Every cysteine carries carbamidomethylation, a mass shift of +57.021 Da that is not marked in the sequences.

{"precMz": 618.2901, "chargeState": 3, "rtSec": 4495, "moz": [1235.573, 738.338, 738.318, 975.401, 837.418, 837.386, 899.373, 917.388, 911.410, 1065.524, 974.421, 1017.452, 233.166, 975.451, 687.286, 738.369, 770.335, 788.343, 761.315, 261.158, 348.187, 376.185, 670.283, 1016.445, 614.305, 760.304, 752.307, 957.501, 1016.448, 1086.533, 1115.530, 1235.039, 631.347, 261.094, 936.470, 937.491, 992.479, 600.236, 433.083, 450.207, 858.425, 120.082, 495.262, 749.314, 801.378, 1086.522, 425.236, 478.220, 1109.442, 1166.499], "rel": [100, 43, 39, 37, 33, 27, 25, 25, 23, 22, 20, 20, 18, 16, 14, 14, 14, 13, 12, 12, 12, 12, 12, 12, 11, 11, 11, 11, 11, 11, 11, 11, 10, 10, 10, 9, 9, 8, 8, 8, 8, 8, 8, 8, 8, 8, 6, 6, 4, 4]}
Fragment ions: 348.19 is y3 | 495.26 is y4 | 738.34 is y6 | 837.42 is y7 | 936.47 is y8 | 1065.52 is y9 | 687.29 is b7 | 788.34 is b8 | 917.39 is b9 | 1016.45 is b10 | 1115.53 is b11 | 770.34 is b8-18 | 899.37 is b9-18 | 120.08 is imm F
Leading candidate: TAQEADATEVVNEFNSK (fairly high)
PTMs: none
Calculated monoisotopic mass: 1851.8487 Da
Mass error: -0.1 ppm
Bond coverage: 7 of 16
Measured neutral mass: 1851.848 Da
Order taken from the database: T1-A7, N12-E13, N15-K17

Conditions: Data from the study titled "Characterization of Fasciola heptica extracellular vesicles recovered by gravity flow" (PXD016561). Sample organism: Fasciola hepatica. The study characterises the protein cargo of extracellular vesicles released in vitro by adult Fasciola hepatica and isolated by a gravity flow dialysis method, comparing it with vesicles from differential centrifugation, and tests their immunomodulatory effects on murine dendritic cells. The deposited data are a shotgun proteomics identification of the gravity-flow vesicles. Experimental condition: material: extracellular vesicles from excretory-secretory products; time: adult stage, 5 h culture; extract: gravity flow dialysis isolation. Cleaved with trypsin.